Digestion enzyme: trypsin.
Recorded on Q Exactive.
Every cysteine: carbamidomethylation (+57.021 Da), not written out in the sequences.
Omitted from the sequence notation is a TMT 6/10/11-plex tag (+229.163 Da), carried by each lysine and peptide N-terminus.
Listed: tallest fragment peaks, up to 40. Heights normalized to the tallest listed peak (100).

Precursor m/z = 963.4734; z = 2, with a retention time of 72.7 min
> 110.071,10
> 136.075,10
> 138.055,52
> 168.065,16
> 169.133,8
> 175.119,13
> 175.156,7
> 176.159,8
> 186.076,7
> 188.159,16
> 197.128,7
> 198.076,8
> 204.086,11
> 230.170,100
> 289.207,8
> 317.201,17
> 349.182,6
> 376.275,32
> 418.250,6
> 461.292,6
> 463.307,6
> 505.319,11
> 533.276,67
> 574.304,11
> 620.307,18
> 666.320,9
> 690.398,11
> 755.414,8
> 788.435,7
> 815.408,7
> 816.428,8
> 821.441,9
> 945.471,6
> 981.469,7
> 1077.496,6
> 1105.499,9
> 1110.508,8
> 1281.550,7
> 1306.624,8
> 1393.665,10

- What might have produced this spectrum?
  STDSPVECMGQEK
Estimated confidence: firm
Could also be: -

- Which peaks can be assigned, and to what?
  169.133 (PV-CO internal), 197.128 (PV internal), 230.170 (tag ion), 289.207 (a1), 317.201 (b1), 376.275 (y1), 418.250 (b2), 505.319 (y2), 533.276 (b3), 620.307 (b4), 690.398 (y4), 788.435 (a6), 816.428 (b6), 821.441 (y5), 945.471 (b7), 981.469 (y6), 1105.499 (b8), 1110.508 (y7), 1306.624 (y9), 1393.665 (y10)

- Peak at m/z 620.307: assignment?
  The peak at m/z 620.307 is assigned to b4, which represents the first 4 residues (STDS), charge 1+.

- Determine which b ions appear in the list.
  b1, b2, b3, b4, b6, b7 and b8.